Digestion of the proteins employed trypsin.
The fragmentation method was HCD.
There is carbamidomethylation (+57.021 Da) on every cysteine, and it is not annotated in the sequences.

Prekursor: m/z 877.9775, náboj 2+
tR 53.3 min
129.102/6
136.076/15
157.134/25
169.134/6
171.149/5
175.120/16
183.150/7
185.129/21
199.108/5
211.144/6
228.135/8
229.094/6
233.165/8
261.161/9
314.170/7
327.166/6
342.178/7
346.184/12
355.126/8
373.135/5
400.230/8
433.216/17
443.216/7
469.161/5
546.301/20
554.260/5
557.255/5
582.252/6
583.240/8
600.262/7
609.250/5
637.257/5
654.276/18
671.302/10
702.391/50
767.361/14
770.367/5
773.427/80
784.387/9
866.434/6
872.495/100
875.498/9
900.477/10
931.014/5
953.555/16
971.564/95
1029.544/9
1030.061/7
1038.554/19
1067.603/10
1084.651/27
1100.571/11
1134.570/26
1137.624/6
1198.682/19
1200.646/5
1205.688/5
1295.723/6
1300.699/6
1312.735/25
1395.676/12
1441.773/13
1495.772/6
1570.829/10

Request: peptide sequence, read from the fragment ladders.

The precursor's neutral mass is 1753.940 Da, given m/z 877.9775 and charge 2+.

y series, C-terminal residue first, counted from water plus a proton (19.018):
y1 175.120: +156.102 = R
y3 346.184: +171.064 = maybe G + N; order not shown
y4 433.216: +87.032 = S
y5 546.301: +113.085 = L/I
y(n) 702.391: +156.090 = maybe R, or G + V; order not shown
y(n) 773.427: +71.036 = A
y(n) 872.495: +99.068 = V
y(n) 971.564: +99.069 = V
y(n) 1084.651: +113.087 = L/I
y(n) 1198.682: +114.031 = N
y(n) 1312.735: +114.053 = N
y(n) 1441.773: +129.038 = E
y(n) 1570.829: +129.056 = E
End of the y ladder to MH+: 184.12 = maybe A + L/I; order not shown

The b ladder begins at 1.007 (a proton) and is read from the N-terminus:
b2 185.129: +184.122 = maybe A + L/I; order not shown
b3 314.170: +129.041 = E
b4 443.216: +129.046 = E
b5 557.255: +114.039 = N
b6 671.302: +114.047 = N
b7 784.387: +113.085 = L/I

Reading, N- to C-terminus: [184.122 Da]EENNLVVA[156.090 Da]LS[171.064 Da]R (unresolved stretches are given as masses). L = Leu or Ile.

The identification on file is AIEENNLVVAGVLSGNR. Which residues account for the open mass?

- AI: calculated 184.121, observed 184.122
- GV: calculated 156.090, observed 156.090
- GN: calculated 171.064, observed 171.064
Whole peptide: calculated 1753.932 Da, measured 1753.940.

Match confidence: secure
Assignments: a2+ (157.13) | y1+ (175.12) | b2+ (185.13) | internal NL (228.14) | internal NN (229.09) | b3+ (314.17) | internal NNL (342.18) | y3+ (346.18) | internal EEN-H2O (355.13) | internal EEN (373.14) | y4+ (433.22) | b4+ (443.22) | y5+ (546.30) | b5+ (557.26) | b6-NH3+ (654.28) | b6+ (671.30) | y7+ (702.39) | b7-NH3+ (767.36) | y8+ (773.43) | b7+ (784.39) | b8-NH3+ (866.43) | y9+ (872.50) | y10-H2O+ (953.56) | y10+ (971.56) | y11+ (1084.65) | y12+ (1198.68) | y13-NH3+ (1295.72) | y13+ (1312.74) | y14+ (1441.77) | y15+ (1570.83)